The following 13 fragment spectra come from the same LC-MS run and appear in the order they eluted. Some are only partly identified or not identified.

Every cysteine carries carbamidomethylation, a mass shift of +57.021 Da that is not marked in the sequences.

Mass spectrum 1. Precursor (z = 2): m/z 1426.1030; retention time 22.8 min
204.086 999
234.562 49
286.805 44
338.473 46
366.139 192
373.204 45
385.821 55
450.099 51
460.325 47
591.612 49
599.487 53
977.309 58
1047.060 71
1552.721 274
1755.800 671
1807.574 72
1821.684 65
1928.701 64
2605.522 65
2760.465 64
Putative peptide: no confident match

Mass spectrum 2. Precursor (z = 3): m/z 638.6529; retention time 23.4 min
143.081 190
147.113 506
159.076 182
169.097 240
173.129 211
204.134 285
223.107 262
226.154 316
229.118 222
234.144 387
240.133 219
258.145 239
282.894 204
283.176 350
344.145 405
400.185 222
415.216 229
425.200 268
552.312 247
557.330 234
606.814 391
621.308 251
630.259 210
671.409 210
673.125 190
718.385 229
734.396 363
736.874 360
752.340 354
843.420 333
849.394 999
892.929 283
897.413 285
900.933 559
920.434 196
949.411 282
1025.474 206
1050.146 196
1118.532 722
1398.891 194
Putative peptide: unknown

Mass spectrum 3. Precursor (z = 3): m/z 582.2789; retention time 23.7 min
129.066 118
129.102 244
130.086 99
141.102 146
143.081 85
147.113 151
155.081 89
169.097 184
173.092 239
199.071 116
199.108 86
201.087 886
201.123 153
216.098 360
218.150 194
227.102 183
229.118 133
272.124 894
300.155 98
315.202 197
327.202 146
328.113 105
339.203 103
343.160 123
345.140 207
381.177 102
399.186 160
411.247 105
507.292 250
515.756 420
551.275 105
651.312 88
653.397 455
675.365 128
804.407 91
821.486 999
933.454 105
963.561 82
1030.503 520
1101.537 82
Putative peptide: not identified

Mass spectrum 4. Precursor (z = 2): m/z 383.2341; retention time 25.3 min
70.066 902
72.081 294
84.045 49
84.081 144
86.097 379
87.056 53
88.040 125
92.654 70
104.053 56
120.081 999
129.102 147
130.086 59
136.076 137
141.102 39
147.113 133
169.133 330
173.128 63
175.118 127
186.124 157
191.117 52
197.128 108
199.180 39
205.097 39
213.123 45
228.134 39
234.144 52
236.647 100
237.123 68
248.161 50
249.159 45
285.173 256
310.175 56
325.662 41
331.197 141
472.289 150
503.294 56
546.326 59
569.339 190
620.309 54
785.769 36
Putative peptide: no confident match

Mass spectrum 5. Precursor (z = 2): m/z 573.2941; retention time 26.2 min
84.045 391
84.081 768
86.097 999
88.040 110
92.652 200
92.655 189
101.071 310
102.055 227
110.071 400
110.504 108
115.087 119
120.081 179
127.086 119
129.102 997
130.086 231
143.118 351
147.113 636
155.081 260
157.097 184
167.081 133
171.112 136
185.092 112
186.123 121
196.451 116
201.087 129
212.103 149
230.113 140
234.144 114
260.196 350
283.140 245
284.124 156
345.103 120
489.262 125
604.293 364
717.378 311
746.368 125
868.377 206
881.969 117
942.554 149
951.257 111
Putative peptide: QATQIDNDLK (0.90)
Monoisotopic mass: 1144.5724 Da
Backbone bonds with an ion: 5 of 9
Organism: Sparus aurata
Fragment matches:
* 84.045 = imm. Q-NH3
* 84.081 = imm. K-NH3
* 86.097 = imm. L/I
* 88.040 = imm. D
* 101.071 = a1
* 129.102 = y1-H2O
* 130.086 = y1-NH3
* 147.113 = y1
* 260.196 = y2
* 283.140 = b3-H2O
* 284.124 = b3-NH3
* 345.103 = internal DND
* 489.262 = y4
* 604.293 = y5
* 717.378 = y6
* 868.377 = b8-H2O

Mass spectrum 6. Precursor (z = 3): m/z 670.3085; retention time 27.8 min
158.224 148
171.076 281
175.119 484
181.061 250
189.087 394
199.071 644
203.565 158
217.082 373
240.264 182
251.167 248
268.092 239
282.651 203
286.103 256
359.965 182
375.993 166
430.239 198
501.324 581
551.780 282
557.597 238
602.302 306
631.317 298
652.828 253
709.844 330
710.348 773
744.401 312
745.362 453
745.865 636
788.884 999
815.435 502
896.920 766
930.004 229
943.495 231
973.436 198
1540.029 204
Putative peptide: NSACSAISSTSSSNHKASGR (0.60)
Fragment matches:
* 175.119 = y1
* 709.844 = y14(2+)
* 745.362 = y15(2+)
* 745.865 = y15(2+) isotope
* 788.884 = y16(2+)

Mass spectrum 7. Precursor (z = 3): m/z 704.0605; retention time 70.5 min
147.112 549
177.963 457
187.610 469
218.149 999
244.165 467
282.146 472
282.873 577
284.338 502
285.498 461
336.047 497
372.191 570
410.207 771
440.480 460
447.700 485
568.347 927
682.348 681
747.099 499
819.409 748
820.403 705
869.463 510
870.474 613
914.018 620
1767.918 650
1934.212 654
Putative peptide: unknown

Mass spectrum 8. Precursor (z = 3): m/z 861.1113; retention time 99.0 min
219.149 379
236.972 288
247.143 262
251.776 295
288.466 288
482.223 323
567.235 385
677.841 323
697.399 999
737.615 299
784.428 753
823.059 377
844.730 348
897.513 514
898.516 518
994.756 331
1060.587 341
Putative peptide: LLQTAQNPGPAEDSVYLSPGSPLAR (0.60)
Fragment matches:
* 697.399 = y7
* 784.428 = y8
* 897.513 = y9
* 898.516 = y9 isotope
* 1060.587 = y10

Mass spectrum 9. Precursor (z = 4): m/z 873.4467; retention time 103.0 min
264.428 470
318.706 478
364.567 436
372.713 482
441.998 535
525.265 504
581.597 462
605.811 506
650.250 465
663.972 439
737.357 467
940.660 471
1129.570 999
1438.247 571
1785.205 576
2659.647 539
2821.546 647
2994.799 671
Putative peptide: unassigned

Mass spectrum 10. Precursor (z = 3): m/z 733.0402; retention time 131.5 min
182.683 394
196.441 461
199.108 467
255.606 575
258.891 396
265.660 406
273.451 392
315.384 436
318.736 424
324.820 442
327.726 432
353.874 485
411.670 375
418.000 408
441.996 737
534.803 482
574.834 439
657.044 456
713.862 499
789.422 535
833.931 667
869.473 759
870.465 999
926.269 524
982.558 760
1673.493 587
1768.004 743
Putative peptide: no peptide assigned

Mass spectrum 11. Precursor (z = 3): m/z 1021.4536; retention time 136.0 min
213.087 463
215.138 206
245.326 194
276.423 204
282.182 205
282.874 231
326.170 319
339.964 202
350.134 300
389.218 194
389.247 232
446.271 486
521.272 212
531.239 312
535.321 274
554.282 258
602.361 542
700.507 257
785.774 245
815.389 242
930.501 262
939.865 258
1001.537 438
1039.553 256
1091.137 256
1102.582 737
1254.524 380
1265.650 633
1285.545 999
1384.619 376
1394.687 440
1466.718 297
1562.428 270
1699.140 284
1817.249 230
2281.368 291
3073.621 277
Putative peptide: not identified

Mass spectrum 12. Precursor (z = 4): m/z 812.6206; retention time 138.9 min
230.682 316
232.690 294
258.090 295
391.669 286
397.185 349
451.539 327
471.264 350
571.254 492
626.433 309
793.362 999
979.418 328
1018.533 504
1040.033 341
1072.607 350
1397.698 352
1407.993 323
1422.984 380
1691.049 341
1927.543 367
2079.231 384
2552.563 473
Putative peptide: none found

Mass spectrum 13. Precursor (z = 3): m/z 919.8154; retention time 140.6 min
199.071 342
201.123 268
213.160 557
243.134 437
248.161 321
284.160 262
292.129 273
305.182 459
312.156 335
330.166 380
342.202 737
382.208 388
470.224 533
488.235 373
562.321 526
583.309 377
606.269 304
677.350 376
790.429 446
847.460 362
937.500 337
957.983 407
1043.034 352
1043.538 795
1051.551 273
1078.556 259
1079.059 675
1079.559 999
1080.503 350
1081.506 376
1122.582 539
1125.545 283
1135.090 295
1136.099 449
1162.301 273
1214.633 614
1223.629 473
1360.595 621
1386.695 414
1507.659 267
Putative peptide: not identified

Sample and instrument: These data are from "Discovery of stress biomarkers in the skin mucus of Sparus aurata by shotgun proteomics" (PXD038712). organism=Sparus aurata. Proteolysis was carried out with trypsin. The experiment used Q Exactive as its mass spectrometer.